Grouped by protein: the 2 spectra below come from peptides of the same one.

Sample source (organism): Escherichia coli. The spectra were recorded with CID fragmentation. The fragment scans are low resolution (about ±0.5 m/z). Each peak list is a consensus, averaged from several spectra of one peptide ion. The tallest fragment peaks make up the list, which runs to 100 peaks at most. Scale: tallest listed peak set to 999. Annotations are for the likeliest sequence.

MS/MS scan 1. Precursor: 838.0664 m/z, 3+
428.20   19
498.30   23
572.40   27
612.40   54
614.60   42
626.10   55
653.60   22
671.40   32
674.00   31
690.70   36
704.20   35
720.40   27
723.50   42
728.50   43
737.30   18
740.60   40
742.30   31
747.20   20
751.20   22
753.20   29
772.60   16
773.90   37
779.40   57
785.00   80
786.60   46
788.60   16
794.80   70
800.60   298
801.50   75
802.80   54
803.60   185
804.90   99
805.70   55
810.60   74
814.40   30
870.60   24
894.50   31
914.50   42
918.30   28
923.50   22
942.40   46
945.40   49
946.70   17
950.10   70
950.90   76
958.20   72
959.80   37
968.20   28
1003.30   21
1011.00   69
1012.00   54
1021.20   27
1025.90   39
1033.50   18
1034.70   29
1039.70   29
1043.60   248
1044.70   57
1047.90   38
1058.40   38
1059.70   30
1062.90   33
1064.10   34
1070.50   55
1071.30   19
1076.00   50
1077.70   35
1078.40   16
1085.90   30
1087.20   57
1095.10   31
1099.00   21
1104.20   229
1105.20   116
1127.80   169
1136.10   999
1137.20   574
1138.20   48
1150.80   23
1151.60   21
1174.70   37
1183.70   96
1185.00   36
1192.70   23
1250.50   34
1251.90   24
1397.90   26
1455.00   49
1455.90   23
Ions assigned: {"498.30": "y4", "612.40": "y5", "1250.50": "y10", "914.50": "y15 2+", "950.10": "y16 2+", "1136.10": "y20 2+", "800.60": "y21 3+", "428.20": "b4", "814.40": "b8", "945.40": "b9", "1058.40": "b10", "1183.70": "b21 2+"}
ID: IKGEGEAEMLGFYEAM(ox)QNHTIK, probability 98%

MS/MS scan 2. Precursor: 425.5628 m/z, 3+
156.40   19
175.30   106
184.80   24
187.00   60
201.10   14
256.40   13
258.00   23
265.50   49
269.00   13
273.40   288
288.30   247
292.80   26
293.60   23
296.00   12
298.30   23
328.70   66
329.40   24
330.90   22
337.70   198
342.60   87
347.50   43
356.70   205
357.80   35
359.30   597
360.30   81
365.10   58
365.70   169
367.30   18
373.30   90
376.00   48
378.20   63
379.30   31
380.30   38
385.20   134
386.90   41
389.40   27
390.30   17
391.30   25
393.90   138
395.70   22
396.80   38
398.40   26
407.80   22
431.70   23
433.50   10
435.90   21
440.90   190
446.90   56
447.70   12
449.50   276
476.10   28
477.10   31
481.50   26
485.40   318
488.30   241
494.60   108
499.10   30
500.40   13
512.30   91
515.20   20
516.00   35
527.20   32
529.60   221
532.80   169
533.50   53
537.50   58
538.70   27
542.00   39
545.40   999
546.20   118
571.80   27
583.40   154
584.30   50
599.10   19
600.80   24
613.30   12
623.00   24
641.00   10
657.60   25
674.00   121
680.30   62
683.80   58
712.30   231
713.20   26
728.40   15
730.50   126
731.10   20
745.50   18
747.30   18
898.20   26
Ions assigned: {"175.30": "y1", "288.30": "y2", "359.30": "y3", "488.30": "y4", "545.40": "y5", "273.40": "y5 2+", "337.70": "y6 2+", "745.50": "y7", "373.30": "y7 2+", "446.90": "y8 2+", "730.50": "b7", "365.70": "b7 2+", "494.60": "b10 2+", "512.30": "b5-H2O", "583.40": "b6-H2O", "356.70": "b7-H2O 2+", "385.20": "b8-H2O 2+", "485.40": "b10-H2O 2+", "360.30": "y3 M+1", "584.30": "b6-H2O M+1"}
ID: LATPFAEGEALR, probability 99%

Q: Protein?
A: Uncharacterized protein YbiB (ybiB, P30177).

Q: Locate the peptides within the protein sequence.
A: IKGEGEAEMLGFYEAMQNHTIK (51-72), LATPFAEGEALR (187-198).

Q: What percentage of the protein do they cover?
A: The peptides cover 34 of the 320 residues, i.e. 11%.